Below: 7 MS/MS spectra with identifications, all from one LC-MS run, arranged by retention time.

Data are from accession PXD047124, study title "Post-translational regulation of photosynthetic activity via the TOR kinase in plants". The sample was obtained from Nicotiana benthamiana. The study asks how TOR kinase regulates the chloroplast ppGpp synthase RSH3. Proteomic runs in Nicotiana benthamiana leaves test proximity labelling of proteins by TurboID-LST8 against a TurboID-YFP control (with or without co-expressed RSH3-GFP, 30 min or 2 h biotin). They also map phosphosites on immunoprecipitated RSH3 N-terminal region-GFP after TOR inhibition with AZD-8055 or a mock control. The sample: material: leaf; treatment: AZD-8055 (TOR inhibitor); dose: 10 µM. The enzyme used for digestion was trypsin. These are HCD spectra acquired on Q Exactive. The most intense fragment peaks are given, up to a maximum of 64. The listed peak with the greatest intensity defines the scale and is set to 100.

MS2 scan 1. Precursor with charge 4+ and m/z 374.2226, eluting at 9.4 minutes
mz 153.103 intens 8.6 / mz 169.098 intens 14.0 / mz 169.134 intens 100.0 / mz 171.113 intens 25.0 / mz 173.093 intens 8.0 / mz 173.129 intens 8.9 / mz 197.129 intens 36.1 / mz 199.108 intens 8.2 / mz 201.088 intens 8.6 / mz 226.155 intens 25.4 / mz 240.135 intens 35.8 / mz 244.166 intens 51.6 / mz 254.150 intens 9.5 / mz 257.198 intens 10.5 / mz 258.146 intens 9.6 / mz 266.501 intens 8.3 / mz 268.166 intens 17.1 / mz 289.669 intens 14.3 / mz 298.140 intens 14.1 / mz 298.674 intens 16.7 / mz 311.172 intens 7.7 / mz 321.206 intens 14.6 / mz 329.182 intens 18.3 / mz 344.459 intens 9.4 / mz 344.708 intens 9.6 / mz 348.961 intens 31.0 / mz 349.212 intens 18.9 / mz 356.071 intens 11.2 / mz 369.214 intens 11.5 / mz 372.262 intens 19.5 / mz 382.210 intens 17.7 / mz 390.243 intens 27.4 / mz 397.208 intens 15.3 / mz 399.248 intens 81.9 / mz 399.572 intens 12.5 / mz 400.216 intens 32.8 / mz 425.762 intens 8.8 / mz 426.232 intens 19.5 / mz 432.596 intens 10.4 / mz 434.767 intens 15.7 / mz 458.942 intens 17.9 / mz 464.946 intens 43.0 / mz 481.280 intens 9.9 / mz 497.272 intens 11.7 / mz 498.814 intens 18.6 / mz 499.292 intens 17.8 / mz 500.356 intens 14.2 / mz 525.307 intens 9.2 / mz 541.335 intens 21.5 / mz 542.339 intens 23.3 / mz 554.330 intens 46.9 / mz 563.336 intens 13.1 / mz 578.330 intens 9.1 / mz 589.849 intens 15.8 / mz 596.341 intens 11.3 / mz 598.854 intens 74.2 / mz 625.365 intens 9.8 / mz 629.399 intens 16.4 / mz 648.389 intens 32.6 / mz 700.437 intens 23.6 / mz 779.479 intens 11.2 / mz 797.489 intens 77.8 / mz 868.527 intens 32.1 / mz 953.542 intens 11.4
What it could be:
* TPVAEKAPAEKKPK: 0.99
Calculated mass: 1492.8613 Da
Fragment matches: 169.134 internal PV-CO, 399.248 y7++, 797.489 y7, 598.854 y11++, 244.166 y2, 554.330 y10-H2O++, 464.946 y13+++, 197.129 internal PV, 240.135 internal APA, 648.389 y12++, 868.527 y8, 348.961 y13++++, 390.243 y7-H2O++, 226.155 y2-H2O, 171.113 a2, 700.437 y6, 372.262 y3, 426.232 internal EKAP, 349.212 y13++++ isotope, 498.814 y9++, 329.182 internal AEK, 268.166 internal PVA, 629.399 y5, 589.849 y11-H2O++, 434.767 y8++, 397.208 internal PVAE, 500.356 y4, 298.140 internal PAE, 169.098 internal AP, 563.336 y10++, 399.572 y11+++, 369.214 b4, 596.341 internal PVAEKA, 779.479 y7-H2O, 257.198 internal KK, 432.596 y12+++, 258.146 internal EK, 525.307 internal PVAEK, 425.762 y8-H2O++, 201.088 internal AE, 266.501 y7+++, 199.108 b2, 173.093 internal AE-CO, 311.172 internal AEK-H2O

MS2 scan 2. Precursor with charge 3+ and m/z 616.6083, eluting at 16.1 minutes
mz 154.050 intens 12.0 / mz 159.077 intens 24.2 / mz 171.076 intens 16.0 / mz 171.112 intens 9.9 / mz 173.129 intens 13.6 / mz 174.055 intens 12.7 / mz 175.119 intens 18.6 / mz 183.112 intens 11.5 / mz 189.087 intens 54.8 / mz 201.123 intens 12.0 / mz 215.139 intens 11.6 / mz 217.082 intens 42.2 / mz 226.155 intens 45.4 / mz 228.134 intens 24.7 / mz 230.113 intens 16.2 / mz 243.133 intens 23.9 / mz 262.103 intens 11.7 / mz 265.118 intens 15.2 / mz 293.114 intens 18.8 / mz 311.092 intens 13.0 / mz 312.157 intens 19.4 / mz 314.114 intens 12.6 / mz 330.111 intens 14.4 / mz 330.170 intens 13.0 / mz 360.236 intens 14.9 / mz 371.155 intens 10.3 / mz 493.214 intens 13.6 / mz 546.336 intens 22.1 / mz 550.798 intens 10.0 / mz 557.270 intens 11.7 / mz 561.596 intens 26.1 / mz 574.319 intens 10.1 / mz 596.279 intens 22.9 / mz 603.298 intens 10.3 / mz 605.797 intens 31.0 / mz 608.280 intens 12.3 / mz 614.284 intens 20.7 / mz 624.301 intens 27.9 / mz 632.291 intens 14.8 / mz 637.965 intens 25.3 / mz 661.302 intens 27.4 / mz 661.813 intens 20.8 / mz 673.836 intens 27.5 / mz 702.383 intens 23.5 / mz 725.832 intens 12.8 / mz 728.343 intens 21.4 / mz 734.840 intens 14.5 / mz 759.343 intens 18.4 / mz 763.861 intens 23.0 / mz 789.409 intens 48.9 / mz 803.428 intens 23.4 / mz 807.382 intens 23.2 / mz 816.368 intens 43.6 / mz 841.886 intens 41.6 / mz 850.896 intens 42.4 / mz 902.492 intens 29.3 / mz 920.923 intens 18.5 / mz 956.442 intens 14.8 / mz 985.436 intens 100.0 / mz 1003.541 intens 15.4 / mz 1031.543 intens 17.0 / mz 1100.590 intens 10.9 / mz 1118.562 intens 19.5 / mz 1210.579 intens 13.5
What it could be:
* SEYEEPKPEYGSGYGR: 0.99
Calculated mass: 1846.8010 Da
Fragment matches: 985.436 y9, 189.087 a2, 816.368 y14++, 217.082 b2, 605.797 y11++, 596.279 y6, 175.119 y1, 759.343 y7, 734.840 y13++, 1210.579 y11, 725.832 y13-H2O++, 557.270 y10++

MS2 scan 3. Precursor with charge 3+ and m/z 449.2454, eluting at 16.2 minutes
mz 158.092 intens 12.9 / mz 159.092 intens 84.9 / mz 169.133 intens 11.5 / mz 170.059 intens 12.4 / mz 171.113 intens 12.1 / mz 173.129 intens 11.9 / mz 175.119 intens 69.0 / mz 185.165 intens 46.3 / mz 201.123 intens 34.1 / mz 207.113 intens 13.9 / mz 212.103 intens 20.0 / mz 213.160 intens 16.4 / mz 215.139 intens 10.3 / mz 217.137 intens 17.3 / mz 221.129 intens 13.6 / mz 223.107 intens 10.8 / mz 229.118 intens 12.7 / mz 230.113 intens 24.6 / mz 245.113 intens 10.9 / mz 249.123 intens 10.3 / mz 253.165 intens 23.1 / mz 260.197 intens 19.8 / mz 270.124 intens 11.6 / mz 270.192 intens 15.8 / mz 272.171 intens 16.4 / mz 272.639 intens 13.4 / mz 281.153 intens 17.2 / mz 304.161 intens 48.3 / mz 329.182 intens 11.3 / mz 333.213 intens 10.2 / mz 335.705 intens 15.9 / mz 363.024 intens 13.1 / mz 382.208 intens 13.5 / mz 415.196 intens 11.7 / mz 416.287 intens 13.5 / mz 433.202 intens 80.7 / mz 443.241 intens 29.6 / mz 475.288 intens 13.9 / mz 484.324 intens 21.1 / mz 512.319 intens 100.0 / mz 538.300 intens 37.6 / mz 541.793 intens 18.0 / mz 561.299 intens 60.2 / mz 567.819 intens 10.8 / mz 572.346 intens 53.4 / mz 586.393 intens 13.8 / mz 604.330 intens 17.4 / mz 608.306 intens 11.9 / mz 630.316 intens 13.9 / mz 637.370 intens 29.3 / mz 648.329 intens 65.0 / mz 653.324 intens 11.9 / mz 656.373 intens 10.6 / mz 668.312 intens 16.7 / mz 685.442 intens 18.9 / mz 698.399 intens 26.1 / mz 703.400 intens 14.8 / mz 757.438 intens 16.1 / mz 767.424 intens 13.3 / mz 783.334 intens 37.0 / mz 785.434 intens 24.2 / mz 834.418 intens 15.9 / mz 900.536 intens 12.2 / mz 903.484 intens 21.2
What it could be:
* LRIEWSKEER: 0.99
Calculated mass: 1344.7150 Da
Fragment matches: 512.319 b4, 159.092 imm. W, 433.202 y3, 175.119 y1, 648.329 y5, 561.299 y4, 304.161 y2, 443.241 p-H2O+++, 698.399 b5, 785.434 b6, 253.165 b2-NH3, 484.324 a4, 281.153 y4++, 757.438 a6, 834.418 y6, 270.192 b2, 630.316 y5-H2O, 272.639 y4-NH3++, 767.424 b6-H2O, 158.092 y1-NH3, 608.306 y9-NH3++, 415.196 y3-H2O

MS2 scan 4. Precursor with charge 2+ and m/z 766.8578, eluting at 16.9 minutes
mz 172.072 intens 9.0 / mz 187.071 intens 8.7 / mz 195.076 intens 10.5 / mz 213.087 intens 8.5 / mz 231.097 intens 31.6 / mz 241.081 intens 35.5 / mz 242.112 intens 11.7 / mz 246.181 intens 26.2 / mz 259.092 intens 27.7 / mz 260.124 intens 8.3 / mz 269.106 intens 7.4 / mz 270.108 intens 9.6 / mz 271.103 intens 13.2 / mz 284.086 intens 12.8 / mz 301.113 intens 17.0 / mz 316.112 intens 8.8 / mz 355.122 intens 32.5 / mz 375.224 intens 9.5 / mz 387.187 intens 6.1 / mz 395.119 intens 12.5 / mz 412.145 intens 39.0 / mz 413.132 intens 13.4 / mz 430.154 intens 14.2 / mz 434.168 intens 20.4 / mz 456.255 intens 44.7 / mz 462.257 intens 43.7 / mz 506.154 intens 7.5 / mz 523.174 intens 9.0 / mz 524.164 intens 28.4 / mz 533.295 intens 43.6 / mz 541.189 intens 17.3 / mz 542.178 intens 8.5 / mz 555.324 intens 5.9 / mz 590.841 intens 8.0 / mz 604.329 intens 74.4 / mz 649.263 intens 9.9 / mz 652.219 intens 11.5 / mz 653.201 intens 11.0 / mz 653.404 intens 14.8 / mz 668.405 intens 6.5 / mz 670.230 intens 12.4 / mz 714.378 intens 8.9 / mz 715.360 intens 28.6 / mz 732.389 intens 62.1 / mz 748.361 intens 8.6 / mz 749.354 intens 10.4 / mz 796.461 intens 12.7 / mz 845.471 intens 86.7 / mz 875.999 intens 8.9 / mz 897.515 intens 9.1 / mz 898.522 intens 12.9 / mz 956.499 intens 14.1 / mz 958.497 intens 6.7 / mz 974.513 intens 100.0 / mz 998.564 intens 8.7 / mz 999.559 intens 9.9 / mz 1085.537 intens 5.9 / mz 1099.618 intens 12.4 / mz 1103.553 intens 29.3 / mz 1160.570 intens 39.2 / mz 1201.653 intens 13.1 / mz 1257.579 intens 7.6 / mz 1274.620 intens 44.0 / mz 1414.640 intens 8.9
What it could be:
* EENGEELQAASEVK: 0.99
Calculated mass: 1531.7002 Da
Fragment matches: 974.513 y9, 845.471 y8, 604.329 y6, 732.389 y7, 1274.620 y12, 462.257 y4, 533.295 y5, 1160.570 y11, 412.145 b4-H2O, 241.081 b2-H2O, 355.122 b3-H2O, 231.097 a2, 1103.553 y10, 715.360 y7-NH3, 259.092 b2, 246.181 y2, 541.189 b5-H2O, 301.113 internal ENG, 430.154 b4, 956.499 y9-H2O, 413.132 b4-NH3, 670.230 b6-H2O, 375.224 y3, 172.072 internal NG, 714.378 y7-H2O, 316.112 internal GEE, 187.071 internal GE, 542.178 b5-NH3, 1257.579 y12-NH3, 387.187 internal ASEV, 1085.537 y10-H2O

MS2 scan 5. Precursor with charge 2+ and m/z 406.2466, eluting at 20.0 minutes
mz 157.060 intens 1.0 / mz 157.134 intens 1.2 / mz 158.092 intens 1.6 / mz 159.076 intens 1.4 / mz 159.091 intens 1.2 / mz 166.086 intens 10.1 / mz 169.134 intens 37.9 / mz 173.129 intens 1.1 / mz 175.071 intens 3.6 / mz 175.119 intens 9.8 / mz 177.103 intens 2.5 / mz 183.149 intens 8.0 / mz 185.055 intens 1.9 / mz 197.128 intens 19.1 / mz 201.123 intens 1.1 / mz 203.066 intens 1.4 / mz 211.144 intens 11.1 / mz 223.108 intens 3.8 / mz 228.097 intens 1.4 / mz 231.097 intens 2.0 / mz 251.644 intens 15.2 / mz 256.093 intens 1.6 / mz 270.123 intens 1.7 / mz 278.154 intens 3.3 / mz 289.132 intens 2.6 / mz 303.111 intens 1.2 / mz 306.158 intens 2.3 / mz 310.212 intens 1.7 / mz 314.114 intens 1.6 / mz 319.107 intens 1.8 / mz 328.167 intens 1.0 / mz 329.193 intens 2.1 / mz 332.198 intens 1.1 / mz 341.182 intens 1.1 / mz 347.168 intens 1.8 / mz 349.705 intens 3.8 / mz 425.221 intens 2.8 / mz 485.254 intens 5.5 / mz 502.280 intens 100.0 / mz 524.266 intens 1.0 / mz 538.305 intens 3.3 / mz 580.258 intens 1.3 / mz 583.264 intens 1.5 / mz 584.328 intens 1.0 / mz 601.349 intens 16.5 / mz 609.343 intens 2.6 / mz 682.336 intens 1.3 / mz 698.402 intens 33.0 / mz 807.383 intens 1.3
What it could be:
* IPVPVMR: 0.95
Calculated mass: 810.4786 Da
Fragment matches: 502.280 y4, 169.134 internal PV-CO, 698.402 y6, 197.128 internal PV, 601.349 y5, 251.644 y4++, 211.144 b2, 175.119 y1, 183.149 a2, 485.254 y4-NH3, 349.705 y6++, 289.132 y2-NH3, 306.158 y2, 310.212 b3, 158.092 y1-NH3, 584.328 y5-NH3, 328.167 internal PVM

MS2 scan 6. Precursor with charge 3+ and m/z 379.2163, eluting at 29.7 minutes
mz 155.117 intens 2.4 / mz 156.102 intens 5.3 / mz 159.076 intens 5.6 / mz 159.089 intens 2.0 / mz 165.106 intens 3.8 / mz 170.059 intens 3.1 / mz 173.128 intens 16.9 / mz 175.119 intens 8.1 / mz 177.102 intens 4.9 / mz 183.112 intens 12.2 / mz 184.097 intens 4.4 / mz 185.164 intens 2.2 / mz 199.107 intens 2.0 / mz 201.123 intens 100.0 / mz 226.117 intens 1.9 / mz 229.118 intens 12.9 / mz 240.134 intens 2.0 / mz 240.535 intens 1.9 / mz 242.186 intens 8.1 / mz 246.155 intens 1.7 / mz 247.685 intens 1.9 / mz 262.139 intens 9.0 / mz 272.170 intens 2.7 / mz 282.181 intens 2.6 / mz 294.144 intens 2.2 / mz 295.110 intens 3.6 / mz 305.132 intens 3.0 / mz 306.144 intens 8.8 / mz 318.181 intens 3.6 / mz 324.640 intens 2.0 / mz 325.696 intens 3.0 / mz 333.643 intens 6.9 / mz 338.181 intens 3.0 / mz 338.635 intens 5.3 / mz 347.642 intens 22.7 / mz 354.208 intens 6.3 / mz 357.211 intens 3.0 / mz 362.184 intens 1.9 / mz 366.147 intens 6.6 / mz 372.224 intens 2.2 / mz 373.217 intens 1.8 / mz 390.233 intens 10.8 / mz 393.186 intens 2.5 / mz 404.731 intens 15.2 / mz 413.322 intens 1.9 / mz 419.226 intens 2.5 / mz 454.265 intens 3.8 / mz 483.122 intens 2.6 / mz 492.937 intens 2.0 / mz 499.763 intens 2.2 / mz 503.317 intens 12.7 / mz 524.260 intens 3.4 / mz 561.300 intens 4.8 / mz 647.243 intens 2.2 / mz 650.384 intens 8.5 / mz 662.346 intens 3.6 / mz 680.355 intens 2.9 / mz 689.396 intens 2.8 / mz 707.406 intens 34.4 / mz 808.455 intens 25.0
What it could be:
* DLVTGFLKDK: 0.99
Calculated mass: 1134.6285 Da
Fragment matches: 201.123 a2, 707.406 y6, 808.455 y7, 404.731 y7++, 229.118 b2, 503.317 y4, 390.233 y3, 262.139 y2, 306.144 internal TGF, 650.384 y5, 242.186 internal LK, 354.208 y6++, 159.076 internal TG, 454.265 y8++, 318.181 internal GFL, 357.211 internal LKD, 325.696 y5++, 689.396 y6-H2O, 419.226 internal TGFL, 372.224 y3-H2O

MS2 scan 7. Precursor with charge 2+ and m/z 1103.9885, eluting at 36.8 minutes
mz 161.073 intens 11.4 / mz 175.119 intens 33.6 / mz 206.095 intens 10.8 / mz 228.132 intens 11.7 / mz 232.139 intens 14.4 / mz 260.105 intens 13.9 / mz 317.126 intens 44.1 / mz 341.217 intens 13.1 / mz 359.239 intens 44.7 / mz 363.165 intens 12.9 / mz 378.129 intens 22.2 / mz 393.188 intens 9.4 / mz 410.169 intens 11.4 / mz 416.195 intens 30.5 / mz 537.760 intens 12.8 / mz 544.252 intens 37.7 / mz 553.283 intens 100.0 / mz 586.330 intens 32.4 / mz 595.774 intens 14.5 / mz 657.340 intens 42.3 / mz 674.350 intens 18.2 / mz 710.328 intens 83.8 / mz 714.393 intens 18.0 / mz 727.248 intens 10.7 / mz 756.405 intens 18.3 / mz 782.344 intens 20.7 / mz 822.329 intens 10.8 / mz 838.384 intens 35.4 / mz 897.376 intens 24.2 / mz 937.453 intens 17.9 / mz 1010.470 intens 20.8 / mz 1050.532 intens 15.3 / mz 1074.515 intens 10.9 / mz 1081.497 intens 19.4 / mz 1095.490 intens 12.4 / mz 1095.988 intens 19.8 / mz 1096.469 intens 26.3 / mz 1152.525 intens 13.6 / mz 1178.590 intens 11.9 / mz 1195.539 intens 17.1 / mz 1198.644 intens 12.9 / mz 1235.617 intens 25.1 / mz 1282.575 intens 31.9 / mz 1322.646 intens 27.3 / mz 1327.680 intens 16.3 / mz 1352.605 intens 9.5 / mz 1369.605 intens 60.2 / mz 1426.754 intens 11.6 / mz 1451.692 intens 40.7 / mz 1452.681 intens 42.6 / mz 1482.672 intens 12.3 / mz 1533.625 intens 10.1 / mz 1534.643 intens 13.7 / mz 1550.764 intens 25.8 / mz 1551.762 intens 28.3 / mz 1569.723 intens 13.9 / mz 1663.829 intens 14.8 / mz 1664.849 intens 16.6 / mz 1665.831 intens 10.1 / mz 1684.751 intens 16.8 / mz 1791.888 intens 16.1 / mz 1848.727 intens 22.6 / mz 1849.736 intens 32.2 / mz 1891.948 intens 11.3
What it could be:
* SGFAFVYMDDERDAEDAIR: 0.90
Calculated mass: 2205.9637 Da
Fragment matches: 359.239 y3, 175.119 y1, 1849.736 b16 isotope, 1848.727 b16, 674.350 y6, 363.165 b4, 537.760 y9++, 1074.515 y9, 1533.625 b13